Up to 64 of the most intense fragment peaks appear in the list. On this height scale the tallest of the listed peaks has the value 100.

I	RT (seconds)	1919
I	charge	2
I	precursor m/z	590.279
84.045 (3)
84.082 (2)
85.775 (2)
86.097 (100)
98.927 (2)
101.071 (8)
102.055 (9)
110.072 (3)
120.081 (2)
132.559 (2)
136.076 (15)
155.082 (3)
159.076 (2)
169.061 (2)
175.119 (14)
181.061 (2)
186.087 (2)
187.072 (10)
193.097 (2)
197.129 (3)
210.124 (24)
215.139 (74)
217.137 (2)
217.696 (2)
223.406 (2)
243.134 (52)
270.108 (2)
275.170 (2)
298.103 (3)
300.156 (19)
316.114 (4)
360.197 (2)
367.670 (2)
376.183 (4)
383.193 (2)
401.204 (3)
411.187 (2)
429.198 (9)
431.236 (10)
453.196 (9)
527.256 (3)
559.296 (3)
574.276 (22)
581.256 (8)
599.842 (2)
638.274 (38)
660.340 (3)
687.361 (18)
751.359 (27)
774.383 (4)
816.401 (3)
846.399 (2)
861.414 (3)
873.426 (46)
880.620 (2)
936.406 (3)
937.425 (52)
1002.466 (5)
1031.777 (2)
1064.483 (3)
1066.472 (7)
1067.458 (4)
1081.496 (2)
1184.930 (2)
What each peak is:
y1+ +R	175.119
y3+ +MM[Oxidation]	453.196
y4+ +Q	581.256
y5+ +G	638.274
y6+ +L	751.359
y6++	376.183
y8+ +GE	937.425
y9+ +E	1066.472
b2+ +LE	243.134
b3+ +G	300.156
b4+ +E	429.198
y5-CH4SO+	574.276
y6-CH4SO+	687.361
y6-NH3++	367.670
y7-CH4SO+	816.401
y8-CH4SO+	873.426
y9-CH4SO+	1002.466
b4-H2O+	411.187
a2+	215.139
a4+	401.204
internal EG-CO	159.076
internal EG-H2O	169.061
internal GQ	186.087
internal EG	187.072
internal EGE-H2O	298.103
internal EGE	316.114
imm. E-H2O	84.045
imm. L/I	86.097
imm. Q	101.071
imm. E	102.055
Proposed peptide: LEGELGQMM[Oxidation]R
Confidence: uncertain, 50%
Also possible: LEGELGQM[Oxidation]MR (uncertain, 50%)
Positional isomers that this scan does not fully resolve.
Observed mass: 1178.543 Da

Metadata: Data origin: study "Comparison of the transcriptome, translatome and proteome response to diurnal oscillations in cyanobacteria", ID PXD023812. This one is from Synechocystis sp. PCC 6803 substr. GT-I. Conditions of this sample: strain: PCC 6803 substrain GT-I; material: cells; medium: BG-11; setting: turbidostat photobioreactor, artificial day-night light regime, 7% CO2. Proteolysis: trypsin. For these measurements the instrument was Q Exactive HF and fragmentation was done by HCD.